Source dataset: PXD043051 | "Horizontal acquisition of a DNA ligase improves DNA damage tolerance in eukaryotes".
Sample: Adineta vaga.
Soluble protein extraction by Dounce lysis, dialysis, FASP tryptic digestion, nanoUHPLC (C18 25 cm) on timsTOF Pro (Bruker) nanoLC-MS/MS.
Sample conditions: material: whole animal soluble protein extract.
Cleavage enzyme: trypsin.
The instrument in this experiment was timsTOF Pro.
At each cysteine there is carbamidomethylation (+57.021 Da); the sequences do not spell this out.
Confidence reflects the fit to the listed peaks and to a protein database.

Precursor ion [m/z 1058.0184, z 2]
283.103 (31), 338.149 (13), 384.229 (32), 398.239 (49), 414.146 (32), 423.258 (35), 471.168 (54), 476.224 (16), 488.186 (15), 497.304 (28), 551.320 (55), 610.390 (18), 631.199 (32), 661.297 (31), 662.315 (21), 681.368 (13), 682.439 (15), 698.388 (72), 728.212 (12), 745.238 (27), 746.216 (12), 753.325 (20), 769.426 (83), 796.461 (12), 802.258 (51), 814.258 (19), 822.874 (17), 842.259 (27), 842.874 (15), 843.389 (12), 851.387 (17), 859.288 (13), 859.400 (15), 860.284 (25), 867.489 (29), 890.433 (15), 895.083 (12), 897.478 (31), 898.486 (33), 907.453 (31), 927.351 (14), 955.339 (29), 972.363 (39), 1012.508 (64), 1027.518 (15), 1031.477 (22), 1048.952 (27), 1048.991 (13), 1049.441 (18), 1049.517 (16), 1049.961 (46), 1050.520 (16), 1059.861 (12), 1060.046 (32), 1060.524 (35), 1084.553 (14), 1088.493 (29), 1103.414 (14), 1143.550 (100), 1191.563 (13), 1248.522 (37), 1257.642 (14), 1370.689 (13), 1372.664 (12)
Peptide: GIGGIVLAN(+0.98)ACGPCIGQWDR
Match confidence: 0.65
Not ruled out: none in contention
Precursor neutral mass: 2114.022 Da
Identified fragments:
b(5) 398.239
y(10) 1248.522
y(5) 661.297
y(9) 1088.493
b(10) 867.489
b(6) 497.304
y(8) 1031.477
y(13)^2 753.325
b(7) 610.390
y(3) 476.224
b(11) 1027.518
y(15)^2 859.400
b(12) 1084.553
precursor-18^2 1048.991
b(9) 796.461